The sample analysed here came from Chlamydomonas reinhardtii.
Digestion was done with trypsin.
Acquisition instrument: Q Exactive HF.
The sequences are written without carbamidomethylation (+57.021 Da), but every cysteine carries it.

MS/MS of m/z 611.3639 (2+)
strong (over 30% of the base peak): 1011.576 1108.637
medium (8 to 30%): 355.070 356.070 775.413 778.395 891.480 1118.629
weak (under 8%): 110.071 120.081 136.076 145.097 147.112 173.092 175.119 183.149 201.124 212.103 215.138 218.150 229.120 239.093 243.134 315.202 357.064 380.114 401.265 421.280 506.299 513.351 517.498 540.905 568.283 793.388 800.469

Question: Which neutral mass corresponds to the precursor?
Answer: Result 1220.713 Da; calc: (m/z − 1.00728) × 2.

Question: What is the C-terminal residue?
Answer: That is lysine (K).

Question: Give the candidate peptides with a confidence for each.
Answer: LPPNVQELLAK (98%)

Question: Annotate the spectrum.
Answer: 147.112 is y1 | 183.149 is a2 | 201.124 is y2-NH3 | 212.103 is internal PN | 215.138 is internal EL-CO | 218.150 is y2 | 243.134 is internal EL | 506.299 is y9++ | 778.395 is b7 | 891.480 is b8 | 1011.576 is y9 | 1108.637 is y10

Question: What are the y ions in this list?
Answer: y1, y2, y9 and y10.

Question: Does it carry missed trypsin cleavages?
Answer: Count: 0.

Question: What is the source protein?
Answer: Uncharacterized protein (CHLRE_12g558600v5, A0A2K3D5P3), residues 165 to 175.

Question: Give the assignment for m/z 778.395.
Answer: mz=778.395; ion=b7; description=the first 7 residues (LPPNVQE), charge 1+